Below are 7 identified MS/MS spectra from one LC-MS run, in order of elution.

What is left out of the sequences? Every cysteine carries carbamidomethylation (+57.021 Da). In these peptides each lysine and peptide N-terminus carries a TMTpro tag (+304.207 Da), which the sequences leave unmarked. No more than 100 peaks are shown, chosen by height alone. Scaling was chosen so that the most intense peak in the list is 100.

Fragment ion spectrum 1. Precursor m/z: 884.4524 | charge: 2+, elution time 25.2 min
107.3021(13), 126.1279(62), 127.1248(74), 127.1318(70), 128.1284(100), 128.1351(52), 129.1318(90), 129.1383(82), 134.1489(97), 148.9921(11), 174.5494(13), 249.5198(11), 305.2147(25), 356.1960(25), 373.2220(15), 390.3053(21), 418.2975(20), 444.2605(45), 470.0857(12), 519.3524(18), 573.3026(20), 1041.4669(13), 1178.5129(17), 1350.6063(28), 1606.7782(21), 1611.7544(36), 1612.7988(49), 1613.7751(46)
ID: ITASATCGEEAPTR
Probability: 0.90
Mass error: +6.2 ppm
Share of listed intensity explained: 79%
Taxon: Mus musculus
Annotation: 128.1284 = reporter, 134.1489 = reporter, 129.1318 = reporter, 129.1383 = reporter, 127.1248 = reporter, 127.1318 = reporter, 126.1279 = reporter, 128.1351 = reporter, 444.2605 = y4, 1350.6063 = y13, 356.1960 = y3-NH3, 305.2147 = tag ion, 390.3053 = a1, 418.2975 = b1, 573.3026 = y5, 519.3524 = b2, 1178.5129 = y11, 373.2220 = y3

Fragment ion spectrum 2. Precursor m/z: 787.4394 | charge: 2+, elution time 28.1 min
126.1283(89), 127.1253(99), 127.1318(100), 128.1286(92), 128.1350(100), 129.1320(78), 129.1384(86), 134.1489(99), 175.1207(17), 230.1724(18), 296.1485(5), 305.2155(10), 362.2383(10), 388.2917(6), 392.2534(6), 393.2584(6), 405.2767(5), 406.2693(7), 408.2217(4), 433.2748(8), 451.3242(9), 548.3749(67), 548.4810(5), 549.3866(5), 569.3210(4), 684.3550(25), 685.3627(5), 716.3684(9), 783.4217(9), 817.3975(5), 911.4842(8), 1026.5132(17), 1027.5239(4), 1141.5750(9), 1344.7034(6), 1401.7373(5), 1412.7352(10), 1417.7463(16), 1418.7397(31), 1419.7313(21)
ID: TYDVQDPK
Probability: 0.99
Mass error: -0.1 ppm
Share of listed intensity explained: 82%
Taxon: Mus musculus
Annotation: 128.1350 = reporter, 127.1318 = reporter, 127.1253 = reporter, 134.1489 = reporter, 128.1286 = reporter, 126.1283 = reporter, 129.1384 = reporter, 129.1320 = reporter, 548.3749 = y2, 684.3550 = b3, 1026.5132 = b6, 305.2155 = tag ion, 783.4217 = b4, 451.3242 = y1, 911.4842 = b5, 406.2693 = b1, 685.3627 = b3 iso1, 569.3210 = b2, 1027.5239 = b6 iso1

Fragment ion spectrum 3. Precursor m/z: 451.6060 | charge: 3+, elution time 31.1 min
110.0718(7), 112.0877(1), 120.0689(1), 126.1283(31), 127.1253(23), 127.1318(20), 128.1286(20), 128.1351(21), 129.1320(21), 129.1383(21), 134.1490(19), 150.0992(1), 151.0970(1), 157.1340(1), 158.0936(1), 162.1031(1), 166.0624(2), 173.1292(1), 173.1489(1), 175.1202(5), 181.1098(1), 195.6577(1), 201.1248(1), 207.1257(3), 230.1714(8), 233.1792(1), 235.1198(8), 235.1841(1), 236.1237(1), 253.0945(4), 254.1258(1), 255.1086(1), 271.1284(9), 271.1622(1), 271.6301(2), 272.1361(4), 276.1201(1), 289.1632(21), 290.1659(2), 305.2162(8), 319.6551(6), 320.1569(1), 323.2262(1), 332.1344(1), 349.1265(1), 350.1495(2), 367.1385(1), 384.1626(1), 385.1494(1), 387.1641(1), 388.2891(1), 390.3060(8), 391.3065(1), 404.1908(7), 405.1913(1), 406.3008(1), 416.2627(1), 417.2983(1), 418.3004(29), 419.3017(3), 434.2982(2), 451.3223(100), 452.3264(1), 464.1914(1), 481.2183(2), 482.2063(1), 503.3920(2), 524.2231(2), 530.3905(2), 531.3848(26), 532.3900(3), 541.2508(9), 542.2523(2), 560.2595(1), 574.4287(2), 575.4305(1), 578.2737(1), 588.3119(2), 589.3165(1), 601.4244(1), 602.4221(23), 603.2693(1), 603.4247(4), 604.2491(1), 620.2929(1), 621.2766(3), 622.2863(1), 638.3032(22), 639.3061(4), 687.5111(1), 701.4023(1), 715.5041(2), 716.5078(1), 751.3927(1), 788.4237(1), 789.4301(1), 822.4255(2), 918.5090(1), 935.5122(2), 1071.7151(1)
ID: IIALPHDNR
Probability: 0.99
Mass error: +4.8 ppm
Share of listed intensity explained: 74%
Taxon: Mus musculus
Annotation: 126.1283 = reporter, 418.3004 = b1, 531.3848 = b2, 127.1253 = reporter, 602.4221 = b3, 638.3032 = y5, 129.1383 = reporter, 289.1632 = y2, 128.1351 = reporter, 129.1320 = reporter, 127.1318 = reporter, 128.1286 = reporter, 134.1490 = reporter, 541.2508 = y4, 271.1284 = y4²⁺, 390.3060 = a1, 305.2162 = tag ion, 235.1198 = internal-PH, 404.1908 = y3, 110.0718 = Imm-H, 319.6551 = y5²⁺, 175.1202 = y1, 639.3061 = y5 iso1, 272.1361 = y2-NH3, 253.0945 = internal-HD, 603.4247 = b3 iso1, 621.2766 = y5-NH3, 532.3900 = b2 iso1, 207.1257 = internal-PH-CO, 419.3017 = b1 iso1, 822.4255 = y7, 715.5041 = b4, 350.1495 = internal-PHD, 542.2523 = y4 iso1, 574.4287 = a3, 935.5122 = y8, 524.2231 = y4-NH3, 290.1659 = y2 iso1, 271.6301 = y4²⁺ iso1, 503.3920 = a2, 751.3927 = y6, 387.1641 = y3-NH3, 158.0936 = y1-NH3, 112.0877 = Imm-R-NH3, 620.2929 = y5-H2O, 367.1385 = internal-HDN, 320.1569 = y5²⁺ iso1, 464.1914 = internal-PHDN, 405.1913 = y3 iso1, 687.5111 = a4, 716.5078 = b4 iso1, 391.3065 = a1 iso1, 575.4305 = a3 iso1, 236.1237 = internal-PH iso1

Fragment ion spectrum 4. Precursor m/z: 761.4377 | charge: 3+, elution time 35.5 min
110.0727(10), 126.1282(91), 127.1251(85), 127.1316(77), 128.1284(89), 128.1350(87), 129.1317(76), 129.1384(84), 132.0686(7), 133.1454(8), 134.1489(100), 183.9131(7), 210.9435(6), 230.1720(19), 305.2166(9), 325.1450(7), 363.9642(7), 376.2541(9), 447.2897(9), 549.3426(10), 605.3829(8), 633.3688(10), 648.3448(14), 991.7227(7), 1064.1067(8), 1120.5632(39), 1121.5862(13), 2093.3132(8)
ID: AAWPKPAGGYQTITGR
Probability: 0.90
Mass error: +3.7 ppm
Share of listed intensity explained: 86%
Taxon: Mus musculus
Annotation: 134.1489 = reporter, 126.1282 = reporter, 128.1284 = reporter, 128.1350 = reporter, 127.1251 = reporter, 129.1384 = reporter, 127.1316 = reporter, 129.1317 = reporter, 1120.5632 = y11, 633.3688 = b3, 376.2541 = b1, 447.2897 = b2, 305.2166 = tag ion, 133.1454 = reporter, 605.3829 = a3

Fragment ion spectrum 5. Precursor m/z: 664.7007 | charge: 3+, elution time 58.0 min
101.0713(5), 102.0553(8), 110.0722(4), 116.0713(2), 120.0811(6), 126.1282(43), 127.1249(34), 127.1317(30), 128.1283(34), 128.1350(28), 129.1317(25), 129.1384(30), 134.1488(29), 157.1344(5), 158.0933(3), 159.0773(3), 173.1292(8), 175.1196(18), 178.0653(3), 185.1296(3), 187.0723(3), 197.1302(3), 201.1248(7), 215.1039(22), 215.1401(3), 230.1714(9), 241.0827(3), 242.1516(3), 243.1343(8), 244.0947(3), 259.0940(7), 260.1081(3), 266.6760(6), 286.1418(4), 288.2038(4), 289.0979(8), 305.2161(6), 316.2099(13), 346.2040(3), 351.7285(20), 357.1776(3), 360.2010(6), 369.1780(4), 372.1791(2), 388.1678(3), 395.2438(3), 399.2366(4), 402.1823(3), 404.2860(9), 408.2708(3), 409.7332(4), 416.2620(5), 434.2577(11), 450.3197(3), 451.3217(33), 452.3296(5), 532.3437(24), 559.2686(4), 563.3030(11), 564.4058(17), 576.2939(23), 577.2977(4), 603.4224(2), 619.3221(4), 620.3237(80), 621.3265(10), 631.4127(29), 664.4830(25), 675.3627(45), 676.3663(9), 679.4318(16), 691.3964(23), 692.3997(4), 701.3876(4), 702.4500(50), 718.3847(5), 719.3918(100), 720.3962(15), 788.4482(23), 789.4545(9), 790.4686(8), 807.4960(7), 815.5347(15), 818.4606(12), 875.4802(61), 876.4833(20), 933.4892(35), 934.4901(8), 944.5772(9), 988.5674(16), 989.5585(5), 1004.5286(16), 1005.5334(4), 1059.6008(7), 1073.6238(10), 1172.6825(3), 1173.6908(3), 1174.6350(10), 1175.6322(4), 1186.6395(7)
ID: EEGVVDALSIVCQLR
Probability: 0.99
Mass error: +6.0 ppm
Share of listed intensity explained: 71%
Taxon: Mus musculus
Annotation: 719.3918 = b4, 620.3237 = b3, 875.4802 = y7, 675.3627 = y5, 126.1282 = reporter, 933.4892 = b6, 127.1249 = reporter, 128.1283 = reporter, 127.1317 = reporter, 129.1384 = reporter, 134.1488 = reporter, 128.1350 = reporter, 129.1317 = reporter, 788.4482 = y6, 691.3964 = a4, 576.2939 = y4, 215.1039 = internal-VD, 876.4833 = y7 iso1, 175.1196 = y1, 1004.5286 = b7, 988.5674 = y8, 720.3962 = b4 iso1, 818.4606 = b5, 434.2577 = b1, 563.3030 = b2, 1174.6350 = y10, 621.3265 = b3 iso1, 676.3663 = y5 iso1, 789.4545 = y6 iso1, 173.1292 = internal-LS-CO, 934.4901 = b6 iso1, 289.0979 = internal-CQ, 790.4686 = a5, 102.0553 = Imm-E, 1059.6008 = y9, 1186.6395 = b9-H2O, 201.1248 = internal-LS, 305.2161 = tag ion, 101.0713 = Imm-Q, 157.1344 = internal-AL-CO, 416.2620 = y3, 1175.6322 = y10 iso1, 1005.5334 = b7 iso1, 577.2977 = y4 iso1, 559.2686 = y4-NH3, 701.3876 = b4-H2O, 692.3997 = a4 iso1, 288.2038 = y2, 286.1418 = internal-EGV, 399.2366 = y3-NH3, 388.1678 = internal-VCQ, 260.1081 = internal-VC, 185.1296 = internal-AL, 187.0723 = internal-EG, 402.1823 = internal-CQL, 158.0933 = y1-NH3, 159.0773 = internal-EG-CO, 242.1516 = internal-QL
Likely also present: VQVALEELQDLK, charge 3, m/z 665.07; its peaks: 451.3217 = y1, 532.3437 = b2, 564.4058 = y2, 631.4127 = b3, 679.4318 = y3, 702.4500 = b4, 807.4960 = y4, 815.5347 = b5, 944.5772 = b6, 1073.6238 = b7

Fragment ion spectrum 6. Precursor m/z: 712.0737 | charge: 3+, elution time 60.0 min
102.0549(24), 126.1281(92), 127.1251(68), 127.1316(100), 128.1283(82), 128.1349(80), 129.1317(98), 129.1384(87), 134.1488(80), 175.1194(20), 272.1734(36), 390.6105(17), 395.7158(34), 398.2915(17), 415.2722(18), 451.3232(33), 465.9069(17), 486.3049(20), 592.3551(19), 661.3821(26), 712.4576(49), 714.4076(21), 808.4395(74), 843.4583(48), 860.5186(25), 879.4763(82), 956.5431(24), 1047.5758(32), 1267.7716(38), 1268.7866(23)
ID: TVSSEAVSLLEEVITPR
Probability: 0.99
Mass error: +6.5 ppm
Share of listed intensity explained: 78%
Taxon: Mus musculus
Annotation: 127.1316 = reporter, 129.1317 = reporter, 126.1281 = reporter, 129.1384 = reporter, 879.4763 = b6, 128.1283 = reporter, 134.1488 = reporter, 128.1349 = reporter, 808.4395 = b5, 127.1251 = reporter, 843.4583 = y7, 272.1734 = y2, 1047.5758 = b8-H2O, 661.3821 = b4-H2O, 956.5431 = y8, 102.0549 = Imm-E, 175.1194 = y1, 486.3049 = y4

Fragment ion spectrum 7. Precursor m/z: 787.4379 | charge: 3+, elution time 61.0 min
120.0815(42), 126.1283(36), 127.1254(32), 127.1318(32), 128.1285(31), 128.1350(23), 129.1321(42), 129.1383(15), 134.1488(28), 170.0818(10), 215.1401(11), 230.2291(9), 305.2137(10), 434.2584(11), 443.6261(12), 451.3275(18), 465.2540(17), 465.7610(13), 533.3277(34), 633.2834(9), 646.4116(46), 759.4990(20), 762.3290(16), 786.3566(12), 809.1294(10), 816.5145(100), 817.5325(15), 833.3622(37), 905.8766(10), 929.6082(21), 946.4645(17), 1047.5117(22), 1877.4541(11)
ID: EVLLGIVGDLTIAESNCPR
Probability: 0.99
Mass error: +7.5 ppm
Share of listed intensity explained: 77%
Taxon: Mus musculus
Annotation: 816.5145 = b5, 646.4116 = b3, 129.1321 = reporter, 833.3622 = y7, 126.1283 = reporter, 533.3277 = b2, 127.1254 = reporter, 127.1318 = reporter, 128.1285 = reporter, 134.1488 = reporter, 128.1350 = reporter, 1047.5117 = y9, 929.6082 = b6, 759.4990 = b4, 946.4645 = y8, 762.3290 = y6, 129.1383 = reporter, 215.1401 = internal-LT, 434.2584 = b1, 305.2137 = tag ion, 633.2834 = y5

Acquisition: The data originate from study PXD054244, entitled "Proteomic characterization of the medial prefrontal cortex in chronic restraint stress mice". The sample material stems from Mus musculus. Experimental condition: material: medial prefrontal cortex. Proteins were proteolysed with trypsin. The peptides were measured on Orbitrap Fusion Lumos.